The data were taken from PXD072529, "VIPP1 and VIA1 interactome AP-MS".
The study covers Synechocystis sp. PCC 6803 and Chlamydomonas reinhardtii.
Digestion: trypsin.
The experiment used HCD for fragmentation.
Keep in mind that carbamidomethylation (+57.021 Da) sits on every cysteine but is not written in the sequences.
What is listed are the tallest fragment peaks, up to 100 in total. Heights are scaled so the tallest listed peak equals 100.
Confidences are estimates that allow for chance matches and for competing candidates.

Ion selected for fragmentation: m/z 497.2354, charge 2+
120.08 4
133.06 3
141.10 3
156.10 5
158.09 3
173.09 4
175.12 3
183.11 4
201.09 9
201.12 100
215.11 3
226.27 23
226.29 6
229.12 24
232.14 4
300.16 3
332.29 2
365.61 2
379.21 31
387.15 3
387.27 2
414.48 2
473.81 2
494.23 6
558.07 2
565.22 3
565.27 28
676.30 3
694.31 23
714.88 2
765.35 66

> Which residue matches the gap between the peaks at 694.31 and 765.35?
For a gap of 71.04, the match is alanine (A), with residue mass 71.04.

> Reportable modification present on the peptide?
No, none.

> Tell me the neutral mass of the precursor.
992.456 Da, the result of (m/z minus 1.00728) times 2.

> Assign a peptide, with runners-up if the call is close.
DIAEADFGR (confidence 0.99)

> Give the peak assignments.
y1 (175.12); y2 (232.14); y3 (379.21); y4 (494.23); y5 (565.27); y6 (694.31); y7 (765.35); b2 (229.12); b3 (300.16); y1-NH3 (158.09); y2-NH3 (215.11); y6-H2O (676.30); a2 (201.12); internal AE-CO (173.09); internal AE (201.09); internal AEAD (387.15); immonium F (120.08)

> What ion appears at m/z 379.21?
The ion at m/z 379.21 is y3, corresponding to the last 3 residues (FGR), charge 1+.

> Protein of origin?
Adenosylhomocysteinase (CHLRE_03g204250v5, A8IXE0, Chlamydomonas reinhardtii), residues 17 to 25.

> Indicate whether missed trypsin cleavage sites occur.
No site was missed.